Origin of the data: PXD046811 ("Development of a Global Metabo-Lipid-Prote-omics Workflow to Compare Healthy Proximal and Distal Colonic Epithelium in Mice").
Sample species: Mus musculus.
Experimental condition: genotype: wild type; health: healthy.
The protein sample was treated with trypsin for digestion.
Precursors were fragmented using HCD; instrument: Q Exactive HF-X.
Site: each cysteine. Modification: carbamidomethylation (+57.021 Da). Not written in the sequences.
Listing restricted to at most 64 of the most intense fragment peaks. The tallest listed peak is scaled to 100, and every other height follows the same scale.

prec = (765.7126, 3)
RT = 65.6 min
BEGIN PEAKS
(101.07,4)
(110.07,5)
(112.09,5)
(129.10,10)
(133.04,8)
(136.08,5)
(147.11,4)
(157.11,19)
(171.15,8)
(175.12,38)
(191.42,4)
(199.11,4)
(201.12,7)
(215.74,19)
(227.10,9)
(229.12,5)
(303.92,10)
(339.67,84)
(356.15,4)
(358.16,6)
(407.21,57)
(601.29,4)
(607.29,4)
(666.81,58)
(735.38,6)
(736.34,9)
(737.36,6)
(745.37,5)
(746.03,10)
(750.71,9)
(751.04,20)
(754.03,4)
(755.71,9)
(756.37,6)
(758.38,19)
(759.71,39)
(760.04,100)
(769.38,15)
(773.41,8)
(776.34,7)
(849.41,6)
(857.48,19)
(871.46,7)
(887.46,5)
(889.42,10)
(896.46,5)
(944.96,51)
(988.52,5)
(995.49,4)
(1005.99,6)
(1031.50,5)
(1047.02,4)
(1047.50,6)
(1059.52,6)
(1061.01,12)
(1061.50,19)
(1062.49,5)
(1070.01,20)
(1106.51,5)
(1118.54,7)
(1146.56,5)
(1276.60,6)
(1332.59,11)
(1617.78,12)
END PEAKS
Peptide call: RQVSASELCTSGILDRDTMR - very strong, 99%
PTMs: only the fixed ones; Elemental formula: C91H159N31O34S2; Monoisotopic mass: 2294.1107 Da; Mass error: +2.3 ppm; Explained intensity: 65%; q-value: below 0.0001; Neutral mass: 2294.116 Da; Residues whose order the peaks leave open: V3-E7, T10-G12, I13-D15
Annotation:
| m/z | ion |
|---|---|
| 101.07 | Q immonium |
| 112.09 | R-NH3 immonium |
| 133.04 | C(cam) immonium |
| 157.11 | y1-H2O |
| 175.12 | y1 |
| 201.12 | internal LD-CO |
| 229.12 | internal LD |
| 339.67 | y5²⁺ |
| 407.21 | y3 |
| 601.29 | b11-H2O²⁺ |
| 758.38 | b7 |
| 759.71 | parent-H2O³⁺ |
| 760.04 | parent-NH3³⁺ |
| 769.38 | y13²⁺ |
| 776.34 | y6-NH3 |
| 871.46 | b8 |
| 887.46 | b16²⁺ |
| 889.42 | y7-NH3 |
| 944.96 | b17²⁺ |
| 995.49 | b18²⁺ |
| 1005.99 | y18²⁺ |
| 1031.50 | b9 |
| 1059.52 | y9-NH3 |
| 1061.01 | b19²⁺ |
| 1061.50 | y19-NH3²⁺ |
| 1070.01 | y19²⁺ |
| 1146.56 | y10-NH3 |
| 1276.60 | b12 |
| 1617.78 | b15 |